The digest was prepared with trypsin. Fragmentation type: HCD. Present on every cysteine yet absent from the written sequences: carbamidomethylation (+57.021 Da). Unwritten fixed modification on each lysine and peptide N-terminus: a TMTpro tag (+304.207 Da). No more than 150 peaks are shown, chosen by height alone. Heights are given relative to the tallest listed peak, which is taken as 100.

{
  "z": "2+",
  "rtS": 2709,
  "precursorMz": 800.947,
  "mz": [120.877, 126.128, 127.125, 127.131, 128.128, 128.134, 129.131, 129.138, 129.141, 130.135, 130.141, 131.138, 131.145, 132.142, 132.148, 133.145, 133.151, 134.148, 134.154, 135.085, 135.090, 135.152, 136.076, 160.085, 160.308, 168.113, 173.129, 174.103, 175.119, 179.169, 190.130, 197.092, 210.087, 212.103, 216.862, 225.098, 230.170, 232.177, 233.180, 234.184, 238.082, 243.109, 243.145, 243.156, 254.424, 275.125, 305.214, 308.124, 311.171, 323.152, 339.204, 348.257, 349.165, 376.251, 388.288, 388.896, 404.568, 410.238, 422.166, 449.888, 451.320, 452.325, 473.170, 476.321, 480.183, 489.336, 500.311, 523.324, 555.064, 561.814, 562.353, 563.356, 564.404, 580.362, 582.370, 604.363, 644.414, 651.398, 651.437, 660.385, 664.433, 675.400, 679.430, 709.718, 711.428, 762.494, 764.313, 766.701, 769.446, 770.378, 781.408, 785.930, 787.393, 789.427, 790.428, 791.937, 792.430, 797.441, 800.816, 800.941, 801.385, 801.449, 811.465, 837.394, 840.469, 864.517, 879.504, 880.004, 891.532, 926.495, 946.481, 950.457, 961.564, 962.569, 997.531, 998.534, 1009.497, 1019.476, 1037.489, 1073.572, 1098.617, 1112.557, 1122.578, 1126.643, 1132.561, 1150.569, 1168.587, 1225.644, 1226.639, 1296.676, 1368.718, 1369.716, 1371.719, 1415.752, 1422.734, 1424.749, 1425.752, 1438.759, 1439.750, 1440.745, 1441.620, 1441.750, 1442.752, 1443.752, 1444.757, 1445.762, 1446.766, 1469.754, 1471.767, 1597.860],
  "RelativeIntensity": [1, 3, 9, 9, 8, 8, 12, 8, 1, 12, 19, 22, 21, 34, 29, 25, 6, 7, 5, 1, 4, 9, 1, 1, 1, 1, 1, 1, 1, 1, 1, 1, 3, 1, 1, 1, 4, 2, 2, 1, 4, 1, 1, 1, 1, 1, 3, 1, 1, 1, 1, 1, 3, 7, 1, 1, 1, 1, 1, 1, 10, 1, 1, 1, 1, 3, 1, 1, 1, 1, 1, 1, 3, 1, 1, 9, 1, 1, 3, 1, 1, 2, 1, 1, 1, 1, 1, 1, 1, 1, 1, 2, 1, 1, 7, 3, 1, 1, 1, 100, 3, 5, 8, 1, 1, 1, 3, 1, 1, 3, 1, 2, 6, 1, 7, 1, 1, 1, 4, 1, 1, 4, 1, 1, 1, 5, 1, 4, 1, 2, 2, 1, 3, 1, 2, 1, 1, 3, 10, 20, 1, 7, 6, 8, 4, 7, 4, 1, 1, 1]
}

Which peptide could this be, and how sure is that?
ALDADCSLK [0.99]

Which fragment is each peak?
reporter ion 126.128
reporter ion 127.125
reporter ion 127.131
reporter ion 128.128
reporter ion 128.134
reporter ion 129.131
reporter ion 129.138
reporter ion 129.141
reporter ion 130.135
reporter ion 130.141
reporter ion 131.138
reporter ion 131.145
reporter ion 132.142
reporter ion 132.148
reporter ion 133.145
reporter ion 133.151
reporter ion 134.148
reporter ion 134.154
reporter ion 135.152
cleaved tag 305.214
a1 348.257
b1 376.251
y1 451.320
y1 iso1 452.325
b2 489.336
y2 564.404
b3 604.363
y3 651.437
b4 675.400
b5 790.428
prec-H2O^2 791.937
prec^2 800.941
prec^2 iso1 801.449
y4 811.465
y5 926.495
b6 950.457
y6 997.531
y6 iso1 998.534
a7 1009.497
b7-H2O 1019.476
b7 1037.489
y7 1112.557
a8 1122.578
b8-H2O 1132.561
b8 1150.569
y8 1225.644
y8 iso1 1226.639

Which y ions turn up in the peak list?
y1, y2, y3, y4, y5, y6, y7 and y8.